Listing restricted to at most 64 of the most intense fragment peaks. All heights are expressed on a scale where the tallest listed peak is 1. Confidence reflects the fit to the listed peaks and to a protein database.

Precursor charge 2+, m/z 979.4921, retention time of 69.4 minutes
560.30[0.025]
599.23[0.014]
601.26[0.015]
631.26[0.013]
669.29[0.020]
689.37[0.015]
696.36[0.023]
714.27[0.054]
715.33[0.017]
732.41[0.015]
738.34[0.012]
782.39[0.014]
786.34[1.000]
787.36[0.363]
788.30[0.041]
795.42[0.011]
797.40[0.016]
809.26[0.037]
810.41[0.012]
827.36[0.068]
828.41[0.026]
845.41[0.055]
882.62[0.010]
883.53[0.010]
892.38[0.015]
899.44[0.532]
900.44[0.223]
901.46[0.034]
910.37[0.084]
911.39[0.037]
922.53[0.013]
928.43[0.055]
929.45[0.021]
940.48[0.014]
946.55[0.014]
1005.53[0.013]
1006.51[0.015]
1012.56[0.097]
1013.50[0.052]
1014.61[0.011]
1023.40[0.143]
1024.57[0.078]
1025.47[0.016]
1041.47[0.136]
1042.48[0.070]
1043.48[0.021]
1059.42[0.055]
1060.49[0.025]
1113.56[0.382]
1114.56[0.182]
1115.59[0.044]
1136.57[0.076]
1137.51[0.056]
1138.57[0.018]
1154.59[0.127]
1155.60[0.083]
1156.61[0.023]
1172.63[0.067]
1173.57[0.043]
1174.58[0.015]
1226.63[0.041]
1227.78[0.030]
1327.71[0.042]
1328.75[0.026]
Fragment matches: 786.34 is y(6); 899.44 is y(7); 1012.56 is y(8); 1113.56 is y(9); 1226.63 is y(10); 1327.71 is y(11); 845.41 is b(8); 1059.42 is b(10); 1172.63 is b(11); 714.27 is b(7)-H2O; 827.36 is b(8)-H2O; 928.43 is b(9)-H2O; 1041.47 is b(10)-H2O; 1154.59 is b(11)-H2O; 715.33 is b(7)-H2O iso1; 787.36 is y(6) iso1; 828.41 is b(8)-H2O iso1; 900.44 is y(7) iso1; 929.45 is b(9)-H2O iso1; 1013.50 is y(8) iso1; 1060.49 is b(10) iso1; 1114.56 is y(9) iso1; 1155.60 is b(11)-H2O iso1; 1173.57 is b(11) iso1; 1227.78 is y(10) iso1; 1328.75 is y(11) iso1
Shortlist: {"IDDESATITIIPEQQER": "very high"}
PTMs: none
Elemental formula: C82H136N22O33
Calculated monoisotopic mass: 1956.9640 Da
Mass error: +2.9 ppm
Explained intensity: 77%
Bond coverage: 6 of 16
Neutral mass: 1956.970 Da
Order taken from the database: I1-A6, P12-R17

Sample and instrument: Organisms in this study: Mesomycoplasma hyopneumoniae 232 and Mycoplasma feriruminatoris. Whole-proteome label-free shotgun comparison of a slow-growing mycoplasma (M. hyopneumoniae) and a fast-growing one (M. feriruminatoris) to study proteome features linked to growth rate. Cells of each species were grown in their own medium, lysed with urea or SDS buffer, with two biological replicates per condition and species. Sample conditions: strain: 232; material: cells; medium: Hayflick medium without glucose with 0.5% sodium pyruvate; time: 48 h growth. For digestion, trypsin was used. The instrument in this experiment was LTQ Orbitrap Velos; ions were fragmented by CID. Fragment tolerance: 0.5 m/z.